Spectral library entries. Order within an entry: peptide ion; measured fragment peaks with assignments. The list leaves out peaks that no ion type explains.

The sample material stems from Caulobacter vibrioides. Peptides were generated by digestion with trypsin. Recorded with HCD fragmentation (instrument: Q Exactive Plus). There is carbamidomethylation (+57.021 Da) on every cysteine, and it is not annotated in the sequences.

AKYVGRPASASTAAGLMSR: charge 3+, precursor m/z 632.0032
136.076 3 imm Y
175.119 7 y_1
183.113 5 b_2-NH3
200.139 20 b_2
214.130 2 int(GR)
235.144 3 int(YV-CO)
245.125 3 y_2-NH3
263.139 2 int(YV)
313.196 2 int(VGR)
320.160 5 int(YVG)
345.192 4 b_3-H2O
363.202 9 b_3
376.163 2 y_3-NH3
393.192 4 y_3
476.262 5 int(YVGR)
506.272 2 y_4
563.297 15 y_5
586.309 2 b_12-H2O^2+
595.314 2 b_12^2+
608.326 2 y_18^3+
621.831 2 b_13-H2O^2+
634.333 17 y_6
705.369 9 y_7
716.869 18 y_15^2+
757.400 2 y_16-H2O^2+
766.403 31 y_16^2+
806.423 4 y_8
838.933 4 y_17-H2O^2+
839.427 5 y_17-NH3^2+
847.935 100 y_17^2+
893.452 3 y_9
1001.547 2 b_10
1219.611 7 y_13
How sure: firm